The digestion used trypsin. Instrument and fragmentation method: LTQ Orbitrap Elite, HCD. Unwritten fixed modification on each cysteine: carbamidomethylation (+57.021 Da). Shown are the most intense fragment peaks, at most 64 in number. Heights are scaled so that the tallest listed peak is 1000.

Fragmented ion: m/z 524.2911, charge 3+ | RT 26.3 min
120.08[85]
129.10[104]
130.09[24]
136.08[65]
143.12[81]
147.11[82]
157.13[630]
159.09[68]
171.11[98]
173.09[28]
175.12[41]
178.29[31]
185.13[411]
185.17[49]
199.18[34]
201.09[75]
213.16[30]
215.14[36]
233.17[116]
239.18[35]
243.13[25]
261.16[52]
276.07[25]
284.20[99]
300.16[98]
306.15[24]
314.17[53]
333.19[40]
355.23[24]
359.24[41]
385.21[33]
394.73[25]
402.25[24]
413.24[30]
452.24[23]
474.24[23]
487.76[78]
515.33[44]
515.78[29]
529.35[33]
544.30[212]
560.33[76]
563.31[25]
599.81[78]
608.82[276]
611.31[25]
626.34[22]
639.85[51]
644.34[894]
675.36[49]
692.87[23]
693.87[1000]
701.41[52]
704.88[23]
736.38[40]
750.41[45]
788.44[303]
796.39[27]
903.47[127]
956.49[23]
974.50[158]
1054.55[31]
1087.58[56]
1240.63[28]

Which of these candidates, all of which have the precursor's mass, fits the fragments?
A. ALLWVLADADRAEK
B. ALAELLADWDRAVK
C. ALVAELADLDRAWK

Choose C, ALVAELADLDRAWK. A count of matched b and y ions gives 6 for A, 5 for B and 19 for C.

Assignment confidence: 99%
Annotation: {"129.10": "y1-H2O", "130.09": "y1-NH3", "143.12": "internal VA-CO", "147.11": "y1", "157.13": "a2", "159.09": "imm W", "171.11": "internal VA", "173.09": "internal AE-CO", "185.13": "b2", "185.17": "internal LV-CO", "201.09": "internal AE", "213.16": "internal LV", "215.14": "internal EL-CO", "243.13": "internal EL", "284.20": "b3", "300.16": "internal VAE", "314.17": "internal AEL", "333.19": "y2", "355.23": "b4", "385.21": "internal AELA", "394.73": "y6++", "413.24": "internal LVAE", "452.24": "y7++", "487.76": "y8++", "544.30": "y9++", "560.33": "y4", "599.81": "y10-H2O++", "608.82": "y10++", "644.34": "y11++", "675.36": "y5", "693.87": "y12++", "750.41": "y13++", "788.44": "y6", "903.47": "y7", "974.50": "y8", "1087.58": "y9"}